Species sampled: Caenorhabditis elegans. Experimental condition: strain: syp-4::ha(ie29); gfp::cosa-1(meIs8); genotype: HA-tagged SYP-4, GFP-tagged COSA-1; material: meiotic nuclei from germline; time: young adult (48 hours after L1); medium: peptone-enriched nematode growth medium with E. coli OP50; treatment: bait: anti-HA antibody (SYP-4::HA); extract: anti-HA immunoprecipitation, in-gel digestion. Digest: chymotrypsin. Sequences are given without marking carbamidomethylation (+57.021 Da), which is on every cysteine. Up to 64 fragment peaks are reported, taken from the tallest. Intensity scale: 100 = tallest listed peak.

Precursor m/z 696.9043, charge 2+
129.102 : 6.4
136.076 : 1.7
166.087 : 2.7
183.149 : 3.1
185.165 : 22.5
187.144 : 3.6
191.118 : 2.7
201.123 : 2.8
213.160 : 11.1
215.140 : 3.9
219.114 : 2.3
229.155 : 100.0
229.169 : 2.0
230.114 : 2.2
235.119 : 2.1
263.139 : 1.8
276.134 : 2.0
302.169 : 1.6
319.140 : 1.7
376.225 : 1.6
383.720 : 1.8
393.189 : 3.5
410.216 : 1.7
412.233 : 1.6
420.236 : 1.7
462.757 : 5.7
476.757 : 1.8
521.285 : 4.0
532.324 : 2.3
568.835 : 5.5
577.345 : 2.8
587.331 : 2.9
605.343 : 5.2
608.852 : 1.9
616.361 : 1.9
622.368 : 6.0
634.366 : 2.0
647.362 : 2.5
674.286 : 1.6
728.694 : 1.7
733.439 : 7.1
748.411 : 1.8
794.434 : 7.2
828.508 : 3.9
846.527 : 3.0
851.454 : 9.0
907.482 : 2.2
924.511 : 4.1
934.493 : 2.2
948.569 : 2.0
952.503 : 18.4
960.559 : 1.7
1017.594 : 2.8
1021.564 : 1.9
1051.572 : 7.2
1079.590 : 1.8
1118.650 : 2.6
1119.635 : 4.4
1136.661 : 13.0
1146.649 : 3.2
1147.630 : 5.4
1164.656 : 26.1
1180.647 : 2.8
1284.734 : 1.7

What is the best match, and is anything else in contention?
LVTGPHKINGFPL
Match confidence: almost certain, 99%

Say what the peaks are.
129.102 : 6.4 ?
136.076 : 1.7 ?
166.087 : 2.7 ?
183.149 : 3.1 ?
185.165 : 22.5 a2
187.144 : 3.6 ?
191.118 : 2.7 ?
201.123 : 2.8 internal VT
213.160 : 11.1 b2
215.140 : 3.9 ?
219.114 : 2.3 ?
229.155 : 100.0 y2
229.169 : 2.0 ?
230.114 : 2.2 ?
235.119 : 2.1 internal PH
263.139 : 1.8 ?
276.134 : 2.0 ?
302.169 : 1.6 ?
319.140 : 1.7 internal NGF
376.225 : 1.6 y3
383.720 : 1.8 ?
393.189 : 3.5 internal TGPH
410.216 : 1.7 ?
412.233 : 1.6 ?
420.236 : 1.7 internal GPHK
462.757 : 5.7 ?
476.757 : 1.8 ?
521.285 : 4.0 ?
532.324 : 2.3 ?
568.835 : 5.5 ?
577.345 : 2.8 a6
587.331 : 2.9 b6-H2O
605.343 : 5.2 b6
608.852 : 1.9 ?
616.361 : 1.9 ?
622.368 : 6.0 ?
634.366 : 2.0 ?
647.362 : 2.5 internal PHKING
674.286 : 1.6 ?
728.694 : 1.7 ?
733.439 : 7.1 b7
748.411 : 1.8 ?
794.434 : 7.2 ?
828.508 : 3.9 b8-H2O
846.527 : 3.0 b8
851.454 : 9.0 ?
907.482 : 2.2 ?
924.511 : 4.1 ?
934.493 : 2.2 ?
948.569 : 2.0 ?
952.503 : 18.4 ?
960.559 : 1.7 b9
1017.594 : 2.8 b10
1021.564 : 1.9 ?
1051.572 : 7.2 ?
1079.590 : 1.8 y10
1118.650 : 2.6 ?
1119.635 : 4.4 ?
1136.661 : 13.0 a11
1146.649 : 3.2 b11-H2O
1147.630 : 5.4 b11-NH3
1164.656 : 26.1 b11
1180.647 : 2.8 y11
1284.734 : 1.7 ?

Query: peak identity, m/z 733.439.
mz=733.439; ion=b7; description=the first 7 residues (LVTGPHK), charge 1+

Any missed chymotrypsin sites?
1 found, after L1.